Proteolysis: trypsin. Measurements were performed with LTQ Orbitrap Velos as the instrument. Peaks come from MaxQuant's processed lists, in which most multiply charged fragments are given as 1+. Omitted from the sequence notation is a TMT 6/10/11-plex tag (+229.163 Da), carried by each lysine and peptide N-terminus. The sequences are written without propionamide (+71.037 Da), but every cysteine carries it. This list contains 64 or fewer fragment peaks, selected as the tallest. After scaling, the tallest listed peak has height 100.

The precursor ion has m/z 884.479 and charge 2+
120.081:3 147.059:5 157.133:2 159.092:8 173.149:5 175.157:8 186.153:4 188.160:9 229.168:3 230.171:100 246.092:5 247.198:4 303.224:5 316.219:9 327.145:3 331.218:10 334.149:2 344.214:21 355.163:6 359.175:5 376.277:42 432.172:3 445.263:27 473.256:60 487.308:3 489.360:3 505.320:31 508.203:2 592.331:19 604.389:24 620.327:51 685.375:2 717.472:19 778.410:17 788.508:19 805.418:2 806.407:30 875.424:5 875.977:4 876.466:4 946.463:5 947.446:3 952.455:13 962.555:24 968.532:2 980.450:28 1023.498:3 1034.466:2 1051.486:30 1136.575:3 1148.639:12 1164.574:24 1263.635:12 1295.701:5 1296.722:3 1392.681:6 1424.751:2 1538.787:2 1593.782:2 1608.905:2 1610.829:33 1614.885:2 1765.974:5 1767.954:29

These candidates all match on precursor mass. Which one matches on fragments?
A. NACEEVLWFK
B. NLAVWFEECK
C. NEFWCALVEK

Result: C, NEFWCALVEK. Compare the matched b and y ions: 5 for A, 4 for B and 18 for C.

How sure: high, 99%
Peak labels:
| m/z | ion |
|---|---|
| 120.081 | imm(F) |
| 159.092 | imm(W) |
| 230.171 | cleaved tag |
| 246.092 | internal-CA |
| 316.219 | a1 |
| 344.214 | b1 |
| 359.175 | internal-CAL |
| 376.277 | y1 |
| 432.172 | internal-WCA |
| 445.263 | a2 |
| 473.256 | b2 |
| 487.308 | y2-H2O |
| 505.320 | y2 |
| 508.203 | internal-FWC |
| 592.331 | a3 |
| 604.389 | y3 |
| 620.327 | b3 |
| 717.472 | y4 |
| 778.410 | a4 |
| 788.508 | y5 |
| 806.407 | b4 |
| 875.977 | parent-NH3(2+) |
| 952.455 | a5 |
| 962.555 | y6 |
| 980.450 | b5 |
| 1023.498 | a6 |
| 1034.466 | b6-NH3 |
| 1051.486 | b6 |
| 1136.575 | a7 |
| 1148.639 | y7 |
| 1164.574 | b7 |
| 1263.635 | b8 |
| 1295.701 | y8 |
| 1392.681 | b9 |
| 1424.751 | y9 |
| 1767.954 | parent |